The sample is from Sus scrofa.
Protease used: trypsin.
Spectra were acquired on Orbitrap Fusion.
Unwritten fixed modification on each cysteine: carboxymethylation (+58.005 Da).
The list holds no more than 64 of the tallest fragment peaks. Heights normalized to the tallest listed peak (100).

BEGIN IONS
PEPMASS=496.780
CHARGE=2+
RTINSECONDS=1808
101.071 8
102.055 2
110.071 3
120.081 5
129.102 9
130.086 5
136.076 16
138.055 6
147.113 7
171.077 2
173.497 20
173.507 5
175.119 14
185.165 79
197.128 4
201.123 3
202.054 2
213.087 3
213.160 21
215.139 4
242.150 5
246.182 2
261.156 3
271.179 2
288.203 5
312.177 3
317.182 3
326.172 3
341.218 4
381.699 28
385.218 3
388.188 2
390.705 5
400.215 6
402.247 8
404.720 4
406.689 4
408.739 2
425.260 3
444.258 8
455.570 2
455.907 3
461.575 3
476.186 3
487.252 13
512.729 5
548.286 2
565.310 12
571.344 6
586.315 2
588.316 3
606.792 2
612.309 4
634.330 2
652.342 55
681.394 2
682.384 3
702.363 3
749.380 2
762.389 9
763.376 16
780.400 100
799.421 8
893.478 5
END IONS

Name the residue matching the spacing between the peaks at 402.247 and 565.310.
That is a gap of 163.063, so it matches tyrosine (Y) (residue mass 163.063).

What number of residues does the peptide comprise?
It contains 8 residues.

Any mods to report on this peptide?
Negative.

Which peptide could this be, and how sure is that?
1) VIQSYNIR (0.99)

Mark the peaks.
m/z 101.071: Q immonium
m/z 136.076: Y immonium
m/z 175.119: y1
m/z 185.165: a2
m/z 213.160: b2
m/z 242.150: IQ internal
m/z 271.179: y2-NH3
m/z 288.203: y2
m/z 341.218: b3
m/z 381.699: y6-H2O++
m/z 385.218: y3-NH3
m/z 390.705: y6++
m/z 402.247: y3
m/z 548.286: y4-NH3
m/z 565.310: y4
m/z 634.330: y5-H2O
m/z 652.342: y5
m/z 762.389: y6-H2O
m/z 763.376: y6-NH3
m/z 780.400: y6
m/z 893.478: y7

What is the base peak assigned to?
At m/z 780.400: y6, corresponding to the last 6 residues (QSYNIR), charge 1+.

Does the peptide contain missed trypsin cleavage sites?
None were missed.